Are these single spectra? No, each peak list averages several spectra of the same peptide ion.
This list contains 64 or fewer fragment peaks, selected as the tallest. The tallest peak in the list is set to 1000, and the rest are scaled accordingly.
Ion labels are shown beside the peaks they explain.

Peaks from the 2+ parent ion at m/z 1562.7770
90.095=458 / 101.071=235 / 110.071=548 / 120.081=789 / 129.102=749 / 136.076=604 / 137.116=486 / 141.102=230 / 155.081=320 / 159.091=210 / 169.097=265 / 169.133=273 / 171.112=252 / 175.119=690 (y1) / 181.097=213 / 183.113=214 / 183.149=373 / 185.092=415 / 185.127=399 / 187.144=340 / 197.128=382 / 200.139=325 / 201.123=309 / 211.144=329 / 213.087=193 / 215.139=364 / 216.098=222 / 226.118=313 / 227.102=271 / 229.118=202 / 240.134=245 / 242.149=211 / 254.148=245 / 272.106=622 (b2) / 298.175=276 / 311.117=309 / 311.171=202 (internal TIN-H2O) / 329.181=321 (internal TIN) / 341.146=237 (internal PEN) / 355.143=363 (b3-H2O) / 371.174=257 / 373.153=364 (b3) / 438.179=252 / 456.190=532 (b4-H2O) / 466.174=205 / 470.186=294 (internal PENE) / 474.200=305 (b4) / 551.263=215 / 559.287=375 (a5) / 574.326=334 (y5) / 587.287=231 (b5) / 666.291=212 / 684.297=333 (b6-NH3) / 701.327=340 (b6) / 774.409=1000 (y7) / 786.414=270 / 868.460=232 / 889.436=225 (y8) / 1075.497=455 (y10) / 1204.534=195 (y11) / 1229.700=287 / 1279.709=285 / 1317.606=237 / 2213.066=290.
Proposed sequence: C(pyrocam)KTTINLVPENEVLNVLEGEDAETNALR, strong
Modified residues: cyclised carbamidomethylation on C1 | Monoisotopic mass: 3123.5394 Da | Backbone bonds with an ion: 11 of 27 | Source protein: DNA topoisomerase 1 (topA, P06612) | Position in protein: 630-657 | Organism: Escherichia coli | Order taken from the database: C1-K2, L7-L17, G19-E20, A22-E23, T24-L27

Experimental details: Origin (species): Escherichia coli. The spectra were recorded with HCD fragmentation.